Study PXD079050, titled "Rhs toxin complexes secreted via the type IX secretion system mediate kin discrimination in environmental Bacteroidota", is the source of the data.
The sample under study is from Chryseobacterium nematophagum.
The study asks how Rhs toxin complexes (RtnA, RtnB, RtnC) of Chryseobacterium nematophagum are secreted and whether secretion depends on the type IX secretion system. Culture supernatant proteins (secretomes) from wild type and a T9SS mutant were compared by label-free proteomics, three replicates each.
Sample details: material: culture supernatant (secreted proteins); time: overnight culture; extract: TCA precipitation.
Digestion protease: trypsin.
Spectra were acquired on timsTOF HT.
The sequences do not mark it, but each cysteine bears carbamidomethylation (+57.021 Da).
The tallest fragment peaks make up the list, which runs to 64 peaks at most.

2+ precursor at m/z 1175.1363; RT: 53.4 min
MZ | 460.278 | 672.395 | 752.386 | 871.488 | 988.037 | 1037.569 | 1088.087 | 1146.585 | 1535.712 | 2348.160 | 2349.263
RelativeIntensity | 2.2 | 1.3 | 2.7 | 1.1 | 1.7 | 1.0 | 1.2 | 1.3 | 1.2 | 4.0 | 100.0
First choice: SSSIVVVAEGEKLANIYELAEK, probability 90%
Elemental formula: C104H173N25O36 | Precursor error: +4.5 ppm | Backbone bonds with an ion: 6 of 21 | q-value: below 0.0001 | Organism: Chryseobacterium nematophagum | Precursor neutral mass: 2348.258 Da
Ions assigned: 460.278 [y4]; 672.395 [b7]; 752.386 [y6]; 988.037 [y18 2+]; 1037.569 [b20 2+]; 1088.087 [y20 2+]; 1146.585 [y10-NH3]; 2349.263 [parent]